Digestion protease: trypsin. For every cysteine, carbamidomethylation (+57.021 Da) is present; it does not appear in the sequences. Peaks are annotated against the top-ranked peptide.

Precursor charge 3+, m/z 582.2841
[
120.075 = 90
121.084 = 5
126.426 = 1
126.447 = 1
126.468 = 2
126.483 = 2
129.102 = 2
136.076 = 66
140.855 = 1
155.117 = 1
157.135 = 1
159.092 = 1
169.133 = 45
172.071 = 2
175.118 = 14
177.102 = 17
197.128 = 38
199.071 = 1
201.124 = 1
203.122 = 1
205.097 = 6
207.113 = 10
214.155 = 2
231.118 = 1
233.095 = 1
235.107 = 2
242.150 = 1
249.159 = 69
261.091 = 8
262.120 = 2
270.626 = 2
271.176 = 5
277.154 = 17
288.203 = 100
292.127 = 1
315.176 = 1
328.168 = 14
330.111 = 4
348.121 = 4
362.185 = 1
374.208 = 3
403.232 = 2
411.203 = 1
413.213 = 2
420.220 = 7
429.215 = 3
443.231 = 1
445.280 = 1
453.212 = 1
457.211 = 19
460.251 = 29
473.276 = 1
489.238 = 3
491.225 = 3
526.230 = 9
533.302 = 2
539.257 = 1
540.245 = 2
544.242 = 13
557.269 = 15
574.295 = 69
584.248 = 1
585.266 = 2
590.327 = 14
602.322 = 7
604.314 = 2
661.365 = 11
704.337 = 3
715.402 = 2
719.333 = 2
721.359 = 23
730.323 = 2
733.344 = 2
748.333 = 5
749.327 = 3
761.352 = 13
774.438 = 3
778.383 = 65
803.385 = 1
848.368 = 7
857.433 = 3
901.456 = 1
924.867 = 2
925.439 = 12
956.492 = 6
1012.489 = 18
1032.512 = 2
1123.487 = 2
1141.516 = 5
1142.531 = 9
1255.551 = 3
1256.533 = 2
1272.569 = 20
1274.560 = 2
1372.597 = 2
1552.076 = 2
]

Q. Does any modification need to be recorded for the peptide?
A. No modification to report.

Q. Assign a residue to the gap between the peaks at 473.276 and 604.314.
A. Measured gap 131.038 versus residue mass 131.040: a match to methionine (M).

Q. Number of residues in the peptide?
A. Length: 15 residues.

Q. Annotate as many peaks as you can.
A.
- y1+ +R, 175.118
- y2+ +L, 288.203
- y3+ +D, 403.232
- y4+ +G, 460.251
- y5+ +N, 574.295
- y6+ +F, 721.359
- y7+ +G, 778.383
- y8+ +F, 925.439
- y9+ +S, 1012.489
- y10+ +E, 1141.516
- y11+ +M, 1272.569
- b2+ +YL, 277.154
- b3+ +P, 374.208
- b4+ +V, 473.276
- b5+ +M, 604.314
- y2-NH3+, 271.176
- y4-NH3+, 443.231
- y5-NH3+, 557.269
- y6-NH3+, 704.337
- y7-NH3+, 761.352
- y11-NH3+, 1255.551
- a2+, 249.159
- a4+, 445.280
- internal PV-CO, 169.133
- internal NG, 172.071
- internal FG-CO, 177.102
- internal PV, 197.128
- internal VM-CO, 203.122
- internal FG, 205.097
- internal SF-CO, 207.113
- internal VM, 231.118
- internal ME-CO, 233.095
- internal SF, 235.107
- internal ME, 261.091
- internal FN, 262.120
- internal SFG, 292.127
- internal PVM, 328.168
- internal MES-H2O, 330.111
- internal MES, 348.121
- internal PVME, 457.211
- internal PVMES, 544.242
- imm(Y), 136.076

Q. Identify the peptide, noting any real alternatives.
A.
#1 YLPVMESFGFNGDLR - near certain

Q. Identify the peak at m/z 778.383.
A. Assignment for m/z 778.383: y7+, i.e. the last 7 residues (GFNGDLR), charge 1+.